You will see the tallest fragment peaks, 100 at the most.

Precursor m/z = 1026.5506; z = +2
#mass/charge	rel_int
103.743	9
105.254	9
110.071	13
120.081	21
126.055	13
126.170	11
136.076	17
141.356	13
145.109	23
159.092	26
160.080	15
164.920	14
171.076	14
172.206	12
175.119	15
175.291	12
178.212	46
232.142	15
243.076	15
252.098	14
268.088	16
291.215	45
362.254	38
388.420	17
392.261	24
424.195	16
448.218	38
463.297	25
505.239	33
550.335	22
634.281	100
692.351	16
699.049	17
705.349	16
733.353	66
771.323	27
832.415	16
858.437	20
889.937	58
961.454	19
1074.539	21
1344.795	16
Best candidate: [iTRAQ4plex]-SSEGEVVELVDTISTAK[iTRAQ4plex] (near certain, 99%)
Mods: an iTRAQ 4-plex tag on the N-terminus and an iTRAQ 4-plex tag on K17 | Calculated mass: 2051.0878 Da | Matched intensity: 46% | Backbone bonds with an ion: 12 of 16 | Observed mass: 2051.087 Da
Interpreted peaks:
- 291.215: y(1)
- 362.254: y(2)
- 463.297: y(3)
- 550.335: y(4)
- 232.142: b(1)
- 448.218: b(3)
- 505.239: b(4)
- 634.281: b(5)
- 733.353: b(6)
- 832.415: b(7)
- 961.454: b(8)
- 1074.539: b(9)
- 145.109: intact tag

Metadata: The sample was obtained from Mus musculus. The protein sample was treated with trypsin for digestion. The peptides were measured on Q Exactive.